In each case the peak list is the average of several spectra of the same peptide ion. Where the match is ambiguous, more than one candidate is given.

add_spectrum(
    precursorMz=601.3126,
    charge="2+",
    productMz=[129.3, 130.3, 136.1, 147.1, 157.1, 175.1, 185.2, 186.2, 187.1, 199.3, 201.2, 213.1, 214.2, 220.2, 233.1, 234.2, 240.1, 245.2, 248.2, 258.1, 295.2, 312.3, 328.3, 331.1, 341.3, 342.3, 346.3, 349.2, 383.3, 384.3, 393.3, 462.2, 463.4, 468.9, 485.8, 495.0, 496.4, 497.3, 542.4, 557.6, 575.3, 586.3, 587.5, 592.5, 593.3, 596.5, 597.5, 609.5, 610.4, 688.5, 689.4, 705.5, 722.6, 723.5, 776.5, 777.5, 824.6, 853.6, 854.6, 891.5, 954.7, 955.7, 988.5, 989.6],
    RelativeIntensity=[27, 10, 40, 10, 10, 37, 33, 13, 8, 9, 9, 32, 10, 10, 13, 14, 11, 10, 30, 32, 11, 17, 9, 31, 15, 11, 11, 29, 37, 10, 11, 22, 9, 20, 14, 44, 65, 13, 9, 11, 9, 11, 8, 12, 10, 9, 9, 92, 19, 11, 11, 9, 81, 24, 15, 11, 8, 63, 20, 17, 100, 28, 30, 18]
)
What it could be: {"SC(cam)TMLIIAHR": 0.99}
Modifications: carbamidomethylation on C2
Calculated mass: 1200.6107 Da
Share of listed intensity explained: 56%
Matched peaks: y1 (175.1), a2 (220.2), b2 (248.2), y2-NH3 (295.2), y2 (312.3), b3-H2O (331.1), b3 (349.2), y3 (383.3), y3 iso1 (384.3), b4-H2O (462.2), y4 (496.4), y4 iso1 (497.3), b5-H2O (575.3), parent-H2O(2+) (592.5), y5 (609.5), y5 iso1 (610.4), b6-H2O (688.5), y6-NH3 (705.5), y6 (722.6), y6 iso1 (723.5), y7 (853.6), y7 iso1 (854.6), y8 (954.7), y8 iso1 (955.7)

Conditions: The sample originates from Zea mays. The technique used to fragment the peptides was HCD. Low-resolution MS/MS; allow 0.5 m/z on fragment masses.